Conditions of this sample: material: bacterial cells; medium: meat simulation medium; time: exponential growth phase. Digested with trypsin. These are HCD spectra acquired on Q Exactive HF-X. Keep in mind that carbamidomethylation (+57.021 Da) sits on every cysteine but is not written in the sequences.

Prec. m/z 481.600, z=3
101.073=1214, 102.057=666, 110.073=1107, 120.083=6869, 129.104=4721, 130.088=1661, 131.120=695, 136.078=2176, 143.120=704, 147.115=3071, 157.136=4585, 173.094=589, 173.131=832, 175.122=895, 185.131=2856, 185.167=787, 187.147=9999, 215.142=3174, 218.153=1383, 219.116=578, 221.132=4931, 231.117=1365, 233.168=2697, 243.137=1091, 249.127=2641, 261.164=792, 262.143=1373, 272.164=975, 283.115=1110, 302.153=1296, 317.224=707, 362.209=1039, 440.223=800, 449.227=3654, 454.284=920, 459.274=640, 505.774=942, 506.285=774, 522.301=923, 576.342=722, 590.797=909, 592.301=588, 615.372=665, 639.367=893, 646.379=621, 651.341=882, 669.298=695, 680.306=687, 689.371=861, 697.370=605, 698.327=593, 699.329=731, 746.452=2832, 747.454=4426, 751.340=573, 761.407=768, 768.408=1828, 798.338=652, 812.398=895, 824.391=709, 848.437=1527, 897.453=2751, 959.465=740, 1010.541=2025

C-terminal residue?
K, that is, lysine.

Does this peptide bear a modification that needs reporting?
No.

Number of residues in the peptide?
Residues: 13.

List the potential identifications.
IATFLEENAHVAK
Posterior probability: 0.99

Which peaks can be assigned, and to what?
147.115 -> y1 | 218.153 -> y2 | 317.224 -> y3 | 454.284 -> y4 | 639.367 -> y6 | 768.408 -> y7 | 897.453 -> y8 | 449.227 -> y8++ | 1010.541 -> y9 | 505.774 -> y9++ | 185.131 -> b2 | 129.104 -> y1-H2O | 130.088 -> y1-NH3 | 440.223 -> y8-H2O++ | 157.136 -> a2 | 102.057 -> imm E | 110.073 -> imm H | 120.083 -> imm F
Likely co-fragmented peptide: TIGITLSQK (2+, m/z 480.79): 215.142 -> b2 | 272.164 -> b3 | 362.209 -> y3 | 576.342 -> y5 | 746.452 -> y7